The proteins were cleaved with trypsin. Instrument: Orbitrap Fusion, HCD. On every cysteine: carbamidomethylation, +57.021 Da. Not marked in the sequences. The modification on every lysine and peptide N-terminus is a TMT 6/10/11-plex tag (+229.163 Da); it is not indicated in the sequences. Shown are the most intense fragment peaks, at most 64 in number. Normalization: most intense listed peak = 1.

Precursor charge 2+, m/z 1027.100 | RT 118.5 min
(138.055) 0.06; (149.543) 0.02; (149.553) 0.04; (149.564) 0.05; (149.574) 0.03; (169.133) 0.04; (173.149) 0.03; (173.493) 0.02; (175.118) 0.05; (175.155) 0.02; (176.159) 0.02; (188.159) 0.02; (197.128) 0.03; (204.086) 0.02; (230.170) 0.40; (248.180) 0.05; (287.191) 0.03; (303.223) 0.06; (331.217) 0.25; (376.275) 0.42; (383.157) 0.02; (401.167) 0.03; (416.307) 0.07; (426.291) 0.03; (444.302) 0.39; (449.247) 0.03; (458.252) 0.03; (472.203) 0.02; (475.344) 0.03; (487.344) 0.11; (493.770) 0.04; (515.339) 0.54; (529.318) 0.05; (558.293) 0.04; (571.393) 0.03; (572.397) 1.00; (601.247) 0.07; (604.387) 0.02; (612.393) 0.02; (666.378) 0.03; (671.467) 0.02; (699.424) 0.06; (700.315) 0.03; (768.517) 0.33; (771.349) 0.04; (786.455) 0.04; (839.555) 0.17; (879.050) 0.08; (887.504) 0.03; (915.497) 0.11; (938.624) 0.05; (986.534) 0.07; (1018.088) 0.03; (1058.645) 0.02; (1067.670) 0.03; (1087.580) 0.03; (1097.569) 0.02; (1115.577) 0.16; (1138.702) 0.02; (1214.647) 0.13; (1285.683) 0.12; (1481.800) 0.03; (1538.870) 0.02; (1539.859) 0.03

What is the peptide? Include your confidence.
TLAPSSEAEVAPVPVK 0.99

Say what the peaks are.
m/z 376.275: y_1
m/z 475.344: y_2
m/z 572.397: y_3
m/z 671.467: y_4
m/z 768.517: y_5
m/z 839.555: y_6
m/z 938.624: y_7
m/z 1067.670: y_8
m/z 1138.702: y_9
m/z 1538.870: y_13
m/z 331.217: b_1
m/z 444.302: b_2
m/z 515.339: b_3
m/z 612.393: b_4
m/z 699.424: b_5
m/z 786.455: b_6
m/z 915.497: b_7
m/z 986.534: b_8
m/z 1115.577: b_9
m/z 1214.647: b_10
m/z 1285.683: b_11
m/z 1481.800: b_13
m/z 426.291: b_2-H2O
m/z 1097.569: b_9-H2O
m/z 303.223: a_1
m/z 416.307: a_2
m/z 487.344: a_3
m/z 887.504: a_7
m/z 1087.580: a_9
m/z 1018.088: parent-H2O^2+
m/z 169.133: int. PV-CO
m/z 197.128: int. PV
m/z 401.167: int. PSSE
m/z 472.203: int. PSSEA
m/z 601.247: int. PSSEAE
m/z 230.170: whole tag

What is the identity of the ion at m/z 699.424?
It is b_5 at m/z 699.424: the first 5 residues (TLAPS), charge 1+.